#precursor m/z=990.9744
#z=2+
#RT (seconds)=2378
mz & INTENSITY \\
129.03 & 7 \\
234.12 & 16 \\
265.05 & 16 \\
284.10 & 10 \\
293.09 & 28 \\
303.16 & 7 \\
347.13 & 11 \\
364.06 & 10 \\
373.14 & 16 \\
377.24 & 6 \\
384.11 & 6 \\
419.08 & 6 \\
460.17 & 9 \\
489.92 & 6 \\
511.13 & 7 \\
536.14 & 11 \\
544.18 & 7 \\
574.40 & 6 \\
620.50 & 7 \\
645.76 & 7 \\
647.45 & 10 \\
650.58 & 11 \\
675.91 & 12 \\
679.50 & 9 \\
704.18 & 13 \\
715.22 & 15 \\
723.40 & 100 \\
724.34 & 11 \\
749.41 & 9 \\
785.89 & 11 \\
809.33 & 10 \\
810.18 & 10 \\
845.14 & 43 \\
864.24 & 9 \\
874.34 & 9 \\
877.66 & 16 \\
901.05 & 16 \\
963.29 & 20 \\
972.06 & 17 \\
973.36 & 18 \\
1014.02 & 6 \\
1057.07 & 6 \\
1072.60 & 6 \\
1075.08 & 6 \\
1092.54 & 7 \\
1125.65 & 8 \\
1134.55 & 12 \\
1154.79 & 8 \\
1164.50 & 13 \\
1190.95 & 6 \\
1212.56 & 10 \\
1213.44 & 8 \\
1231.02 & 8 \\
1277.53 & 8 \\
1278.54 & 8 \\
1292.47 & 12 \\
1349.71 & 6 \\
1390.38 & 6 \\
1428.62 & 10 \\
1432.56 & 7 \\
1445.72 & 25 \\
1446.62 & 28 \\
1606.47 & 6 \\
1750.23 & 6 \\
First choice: YEAGDPANANNDRFVLSK
Match confidence: 99%
Not ruled out: nothing close
Modified residues: none
Formula: C85H129N25O30
Precursor error: +0.3 ppm
Backbone bonds with an ion: 8 of 17
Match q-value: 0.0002
From protein: transketolase (tktl2.L, Q9I8J7)
Measured neutral mass: 1979.934 Da
Annotated peaks: 129.03 y1-H2O, 234.12 y2, 265.05 a2, 293.09 b2, 347.13 y3, 364.06 b3, 536.14 b5, 704.18 b7, 723.40 y13++, 749.41 y6, 845.14 y16++, 874.34 b16++, 1092.54 y9, 1277.53 y11, 1428.62 y13-NH3, 1445.72 y13, 1446.62 y13 M+1

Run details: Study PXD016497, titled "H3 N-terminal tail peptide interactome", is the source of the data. Sample source (organism): Xenopus laevis. Experimental condition: material: egg extract; extract: biotinylated H3.3 N-terminal tail peptide pull-down, streptavidin beads. The digest was prepared with trypsin. Spectra were acquired by HCD fragmentation; the instrument was Orbitrap Fusion. Expect fragment mass errors of up to 0.5 m/z.